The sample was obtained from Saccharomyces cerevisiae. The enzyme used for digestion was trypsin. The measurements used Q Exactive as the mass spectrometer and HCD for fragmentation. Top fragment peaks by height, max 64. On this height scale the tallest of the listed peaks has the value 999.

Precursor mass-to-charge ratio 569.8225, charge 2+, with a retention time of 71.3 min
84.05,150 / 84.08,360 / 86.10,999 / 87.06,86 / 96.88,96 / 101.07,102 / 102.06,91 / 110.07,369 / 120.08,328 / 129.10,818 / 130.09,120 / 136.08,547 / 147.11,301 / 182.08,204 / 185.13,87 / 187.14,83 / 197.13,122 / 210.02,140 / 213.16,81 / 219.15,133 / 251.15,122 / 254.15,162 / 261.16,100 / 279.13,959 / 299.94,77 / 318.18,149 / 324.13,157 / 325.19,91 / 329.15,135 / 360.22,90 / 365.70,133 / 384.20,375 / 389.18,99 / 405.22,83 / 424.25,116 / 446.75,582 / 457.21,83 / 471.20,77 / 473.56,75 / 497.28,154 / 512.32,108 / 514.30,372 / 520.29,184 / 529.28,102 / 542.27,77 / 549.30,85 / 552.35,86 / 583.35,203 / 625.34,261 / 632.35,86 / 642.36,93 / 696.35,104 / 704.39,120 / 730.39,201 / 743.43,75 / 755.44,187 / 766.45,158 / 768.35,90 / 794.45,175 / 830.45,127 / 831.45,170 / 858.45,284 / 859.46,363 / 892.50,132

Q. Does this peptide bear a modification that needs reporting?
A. No.

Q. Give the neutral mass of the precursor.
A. First m/z − 1.00728, then × 2: 1137.630 Da.

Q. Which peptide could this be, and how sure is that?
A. VFHLQPVGNK
ID confidence: 0.99
Next best: none

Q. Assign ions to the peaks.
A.
Imm-L/I 86.10
y1-H2O 129.10
y8 2+ 446.75
b3 384.20
y5 514.30
Imm-H 110.07
Imm-K-NH3 84.08
Imm-F 120.08
y1 147.11
b5 625.34
y7 755.44
y9 2+ 520.29
int. PVG 254.15
b4 497.28
Imm-Q-NH3 84.05
y3 318.18
a2 219.15
y8 892.50
y1-NH3 130.09
b6-H2O 704.39
Imm-Q 101.07
y2 261.16
y6 642.36
int. QPV 325.19
Imm-N 87.06

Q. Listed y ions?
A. y1, y2, y3, y5, y6, y7, y8 and y9.

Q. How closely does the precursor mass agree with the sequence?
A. Computed m/z 569.8220, giving +0.9 ppm error.

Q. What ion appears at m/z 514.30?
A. The peak at m/z 514.30 is the ion y5, which here means the last 5 residues (PVGNK), charge 1+.

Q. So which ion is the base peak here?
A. Ion: Imm-L/I. m/z: 86.10. Corresponds to the immonium ion of leucine or isoleucine.